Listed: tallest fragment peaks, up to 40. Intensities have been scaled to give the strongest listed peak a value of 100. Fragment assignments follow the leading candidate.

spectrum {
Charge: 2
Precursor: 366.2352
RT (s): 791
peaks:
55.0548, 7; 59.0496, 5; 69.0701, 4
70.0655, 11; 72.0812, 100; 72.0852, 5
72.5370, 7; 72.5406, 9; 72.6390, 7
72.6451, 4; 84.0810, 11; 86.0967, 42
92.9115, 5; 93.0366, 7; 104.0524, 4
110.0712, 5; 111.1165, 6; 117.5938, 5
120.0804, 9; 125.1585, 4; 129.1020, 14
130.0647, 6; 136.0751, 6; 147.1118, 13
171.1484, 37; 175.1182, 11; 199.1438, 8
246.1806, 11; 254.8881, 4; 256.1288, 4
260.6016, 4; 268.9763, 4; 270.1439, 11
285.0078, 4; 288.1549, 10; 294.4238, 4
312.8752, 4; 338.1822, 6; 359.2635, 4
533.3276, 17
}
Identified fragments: 147.1118 -> y1 | 246.1806 -> y2 | 359.2635 -> y3 | 533.3276 -> y5 | 199.1438 -> b2 | 129.1020 -> y1-H2O | 171.1484 -> a2 | 270.1439 -> internal SSI-H2O | 288.1549 -> internal SSI | 72.0812 -> immonium V | 84.0810 -> immonium K-NH3 | 86.0967 -> immonium L/I
Peptide: VVSSIVK [95%]
Modifications: none; Chemical formula: C33H62N8O10; Error: -4.2 ppm; Explained intensity: 63%; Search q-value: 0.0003; Protein match: RNA polymerase, sigma-54 (Sigma N) factor (rpoN, A0A0K2G9L8); Residues: 366-372; Organism: Nitrospira moscoviensis; Residues whose order the peaks leave open: none

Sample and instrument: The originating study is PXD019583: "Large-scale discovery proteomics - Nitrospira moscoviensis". Species sampled: Nitrospira moscoviensis. Protease: trypsin. The instrument used was Q Exactive.